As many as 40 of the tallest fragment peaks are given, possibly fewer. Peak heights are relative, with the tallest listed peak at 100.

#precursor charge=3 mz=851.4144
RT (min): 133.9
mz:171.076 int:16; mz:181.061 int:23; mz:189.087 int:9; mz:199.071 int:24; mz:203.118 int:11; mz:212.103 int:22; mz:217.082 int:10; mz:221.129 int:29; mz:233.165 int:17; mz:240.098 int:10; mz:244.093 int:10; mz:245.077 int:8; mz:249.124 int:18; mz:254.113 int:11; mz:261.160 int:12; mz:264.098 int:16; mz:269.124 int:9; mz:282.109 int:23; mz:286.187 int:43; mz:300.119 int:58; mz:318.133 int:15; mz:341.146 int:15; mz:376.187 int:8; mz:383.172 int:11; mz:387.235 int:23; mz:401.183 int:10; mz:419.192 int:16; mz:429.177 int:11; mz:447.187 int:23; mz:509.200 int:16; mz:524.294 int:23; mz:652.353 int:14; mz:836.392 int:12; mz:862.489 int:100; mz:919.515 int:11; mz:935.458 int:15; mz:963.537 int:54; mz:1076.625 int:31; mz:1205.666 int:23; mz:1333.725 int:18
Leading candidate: ESTFLDEGPNEQEITPLQHTPR(me) (90%)
Formula: C110H170N30O40 | Calculated monoisotopic mass: 2551.2191 Da | Mass error: +0.9 ppm | Matched intensity: 74% | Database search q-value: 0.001 | Protein's organism: Mus musculus
Marked peaks: 189.087 -> a(2), 199.071 -> b(2)-H2O, 212.103 -> int. PN, 217.082 -> b(2), 221.129 -> int. TF-CO, 233.165 -> int. FL-CO, 244.093 -> int. NE, 245.077 -> int. DE, 249.124 -> int. TF, 261.160 -> int. FL, 269.124 -> int. GPN, 286.187 -> y(2), 300.119 -> b(3)-H2O, 318.133 -> b(3), 341.146 -> int. PNE, 376.187 -> int. FLD, 387.235 -> y(3), 447.187 -> b(4)-H2O, 524.294 -> y(4), 652.353 -> y(5), 862.489 -> y(7), 963.537 -> y(8), 1076.625 -> y(9), 1205.666 -> y(10), 1333.725 -> y(11)

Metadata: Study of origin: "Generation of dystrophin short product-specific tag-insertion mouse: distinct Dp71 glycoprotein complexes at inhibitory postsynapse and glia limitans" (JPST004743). The sample comes from Mus musculus. The study built a mouse with a hemagglutinin (HA) tag inserted specifically into the short dystrophin product Dp71, to follow native Dp71 expression in the brain. Anti-HA pull-downs were used to find Dp71 binding partners in synaptic and glial complexes. The one run deposited comes from the tag-insertion (transgenic) mouse. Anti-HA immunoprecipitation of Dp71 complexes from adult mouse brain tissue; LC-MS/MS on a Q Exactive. Digested with trypsin. Data were collected with HCD fragmentation on Q Exactive.